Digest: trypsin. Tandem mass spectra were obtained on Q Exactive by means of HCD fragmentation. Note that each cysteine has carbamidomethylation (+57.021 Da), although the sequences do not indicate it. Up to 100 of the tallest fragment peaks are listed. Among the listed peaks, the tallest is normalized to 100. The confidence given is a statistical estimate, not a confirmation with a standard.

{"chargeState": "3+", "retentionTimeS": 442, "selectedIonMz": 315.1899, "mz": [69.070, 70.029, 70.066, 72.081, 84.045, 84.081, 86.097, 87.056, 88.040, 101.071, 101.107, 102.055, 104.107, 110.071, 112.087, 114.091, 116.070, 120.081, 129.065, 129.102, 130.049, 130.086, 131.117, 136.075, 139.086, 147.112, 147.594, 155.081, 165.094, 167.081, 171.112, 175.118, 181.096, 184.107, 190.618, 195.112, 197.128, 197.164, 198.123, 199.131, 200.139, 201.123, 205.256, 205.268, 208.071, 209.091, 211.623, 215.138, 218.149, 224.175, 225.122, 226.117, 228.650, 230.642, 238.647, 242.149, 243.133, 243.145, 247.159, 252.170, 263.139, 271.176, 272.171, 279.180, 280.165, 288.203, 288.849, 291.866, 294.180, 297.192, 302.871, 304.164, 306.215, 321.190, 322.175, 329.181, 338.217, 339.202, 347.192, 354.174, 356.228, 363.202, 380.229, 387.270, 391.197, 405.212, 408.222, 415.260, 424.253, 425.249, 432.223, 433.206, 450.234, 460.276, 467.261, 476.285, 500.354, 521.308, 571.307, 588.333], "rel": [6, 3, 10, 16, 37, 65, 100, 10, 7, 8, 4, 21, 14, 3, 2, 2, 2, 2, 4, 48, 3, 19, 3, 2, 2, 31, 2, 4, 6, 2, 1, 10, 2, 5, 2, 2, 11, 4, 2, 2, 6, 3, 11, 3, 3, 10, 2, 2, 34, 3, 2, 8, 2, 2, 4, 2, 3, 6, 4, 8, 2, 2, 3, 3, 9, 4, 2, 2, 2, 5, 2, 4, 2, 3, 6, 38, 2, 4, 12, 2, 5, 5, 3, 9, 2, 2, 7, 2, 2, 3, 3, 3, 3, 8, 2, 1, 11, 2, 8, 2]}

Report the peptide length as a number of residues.
Residue count: 8.

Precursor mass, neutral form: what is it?
Computed: 942.548 Da. Method: (m/z − 1.00728) × 3.

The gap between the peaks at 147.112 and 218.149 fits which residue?
With a residue mass of 71.037, alanine (A) matches the gap of 71.037.

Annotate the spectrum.
- 147.112: y1 +K
- 218.149: y2 +A
- 347.192: y3 +E
- 460.276: y4 +L
- 230.642: y4^2
- 588.333: y5 +Q
- 415.260: y7^2 +KI
- 243.145: b2 +NK
- 356.228: b3 +I
- 129.102: y1-H2O
- 130.086: y1-NH3
- 200.139: y2-H2O
- 201.123: y2-NH3
- 329.181: y3-H2O
- 165.094: y3-H2O^2
- 571.307: y5-NH3
- 226.117: b2-NH3
- 338.217: b3-H2O
- 339.202: b3-NH3
- 467.261: b4-NH3
- 87.056: a1
- 84.045: Imm-E-H2O
- 84.081: Imm-K-NH3
- 86.097: Imm-L/I
- 101.071: Imm-Q
- 101.107: Imm-K
- 102.055: Imm-E

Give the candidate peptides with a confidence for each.
  NKIQLEAK [confident]

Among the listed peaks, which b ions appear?
b2 and b3.

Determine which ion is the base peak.
The ion Imm-L/I accounts for m/z 86.097: the immonium ion of leucine or isoleucine.

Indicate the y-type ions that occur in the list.
y1, y2, y3, y4, y5 and y7.

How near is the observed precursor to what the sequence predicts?
A theoretical m/z of 315.1906 puts the error at -2.1 ppm.